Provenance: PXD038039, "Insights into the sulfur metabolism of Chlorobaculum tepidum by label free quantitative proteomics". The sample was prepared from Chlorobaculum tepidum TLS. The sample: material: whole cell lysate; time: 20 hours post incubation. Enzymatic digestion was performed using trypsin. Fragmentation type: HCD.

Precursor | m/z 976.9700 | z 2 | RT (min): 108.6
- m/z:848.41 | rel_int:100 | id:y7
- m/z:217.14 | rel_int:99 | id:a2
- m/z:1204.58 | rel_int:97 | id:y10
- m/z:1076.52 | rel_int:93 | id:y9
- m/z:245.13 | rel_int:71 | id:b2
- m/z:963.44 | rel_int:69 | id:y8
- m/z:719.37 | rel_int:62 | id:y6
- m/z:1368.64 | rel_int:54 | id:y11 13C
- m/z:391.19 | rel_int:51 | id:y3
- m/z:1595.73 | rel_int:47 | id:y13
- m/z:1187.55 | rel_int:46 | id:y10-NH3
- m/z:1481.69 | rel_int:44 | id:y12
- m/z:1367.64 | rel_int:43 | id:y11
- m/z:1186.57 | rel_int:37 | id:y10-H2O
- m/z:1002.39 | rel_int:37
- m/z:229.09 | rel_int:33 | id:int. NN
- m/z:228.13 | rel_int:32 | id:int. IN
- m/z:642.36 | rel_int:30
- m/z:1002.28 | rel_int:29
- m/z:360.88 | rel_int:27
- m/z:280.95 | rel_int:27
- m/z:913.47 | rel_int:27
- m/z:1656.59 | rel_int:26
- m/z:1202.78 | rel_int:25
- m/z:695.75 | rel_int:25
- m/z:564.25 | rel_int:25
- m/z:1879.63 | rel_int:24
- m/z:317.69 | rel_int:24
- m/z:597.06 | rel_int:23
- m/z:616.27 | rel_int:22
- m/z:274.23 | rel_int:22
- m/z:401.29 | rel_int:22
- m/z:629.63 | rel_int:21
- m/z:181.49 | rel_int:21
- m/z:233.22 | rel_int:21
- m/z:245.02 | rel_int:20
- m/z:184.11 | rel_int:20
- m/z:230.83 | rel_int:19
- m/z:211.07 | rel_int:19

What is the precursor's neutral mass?
1951.925 Da. Working: subtract the proton mass 1.00728 from the m/z, then multiply by 2.

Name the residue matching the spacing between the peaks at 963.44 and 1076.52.
The interval measures 113.08 and matches leucine or isoleucine (L/I), residue mass 113.08.

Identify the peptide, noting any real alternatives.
{"IMINNYQLDESQISER": "confident"}

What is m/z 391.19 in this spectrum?
Ion y3 is the peak at m/z 391.19: the last 3 residues (SER), charge 1+.

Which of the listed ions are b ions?
b2.

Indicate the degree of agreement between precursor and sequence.
Calculation gives m/z 976.9727, hence an error of -2.8 ppm.

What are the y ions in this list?
y3, y6, y7, y8, y9, y10, y11, y12 and y13.